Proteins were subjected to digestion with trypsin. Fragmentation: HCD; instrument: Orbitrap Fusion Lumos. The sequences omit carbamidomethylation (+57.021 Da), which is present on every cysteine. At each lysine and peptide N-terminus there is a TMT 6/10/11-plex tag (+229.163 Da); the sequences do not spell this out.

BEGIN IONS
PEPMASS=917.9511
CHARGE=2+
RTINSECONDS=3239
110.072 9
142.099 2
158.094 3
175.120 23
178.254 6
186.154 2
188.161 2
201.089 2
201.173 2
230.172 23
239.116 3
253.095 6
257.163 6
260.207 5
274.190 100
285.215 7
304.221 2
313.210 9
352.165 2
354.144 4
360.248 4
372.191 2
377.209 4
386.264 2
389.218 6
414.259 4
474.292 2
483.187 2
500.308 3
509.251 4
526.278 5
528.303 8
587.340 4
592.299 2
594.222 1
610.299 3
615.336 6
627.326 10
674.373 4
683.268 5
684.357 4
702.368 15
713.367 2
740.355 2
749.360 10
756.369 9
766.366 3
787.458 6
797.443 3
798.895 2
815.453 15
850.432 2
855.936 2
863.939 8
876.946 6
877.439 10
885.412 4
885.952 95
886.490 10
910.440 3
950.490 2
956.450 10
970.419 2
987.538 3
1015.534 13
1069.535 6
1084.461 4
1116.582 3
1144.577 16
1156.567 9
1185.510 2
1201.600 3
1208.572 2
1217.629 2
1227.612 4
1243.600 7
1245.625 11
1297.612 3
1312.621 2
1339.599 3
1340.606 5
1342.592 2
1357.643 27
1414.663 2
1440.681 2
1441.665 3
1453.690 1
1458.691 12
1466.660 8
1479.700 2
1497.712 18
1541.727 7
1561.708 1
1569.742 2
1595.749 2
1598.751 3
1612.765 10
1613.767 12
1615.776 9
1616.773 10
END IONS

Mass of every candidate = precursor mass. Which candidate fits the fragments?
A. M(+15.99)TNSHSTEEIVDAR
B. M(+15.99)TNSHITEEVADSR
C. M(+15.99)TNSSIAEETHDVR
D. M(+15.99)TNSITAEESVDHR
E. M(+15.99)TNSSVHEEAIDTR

C.

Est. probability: 99%
Assignments:
110.072	immonium H
158.094	y1-NH3
175.120	y1
230.172	tag ion
257.163	y2-NH3
274.190	y2
352.165	int. HDV
354.144	int. THD
372.191	y3-NH3
377.209	b1
389.218	y3
414.259	b2-CH4SO
483.187	int. ETHD
509.251	y4-NH3
526.278	y4
528.303	b3-CH4SO
592.299	b3
610.299	y5-NH3
615.336	b4-CH4SO
627.326	y5
702.368	b5-CH4SO
756.369	y6
766.366	b5
815.453	b6-CH4SO
885.412	y7
885.952	parent-CH4SO++
886.490	b7-CH4SO
950.490	b7
956.450	y8
1015.534	b8-CH4SO
1069.535	y9
1144.577	b9-CH4SO
1156.567	y10
1208.572	b9
1243.600	y11
1245.625	b10-CH4SO
1340.606	y12-NH3
1357.643	y12
1440.681	y13-H2O
1441.665	y13-NH3
1458.691	y13
1497.712	b12-CH4SO
1561.708	b12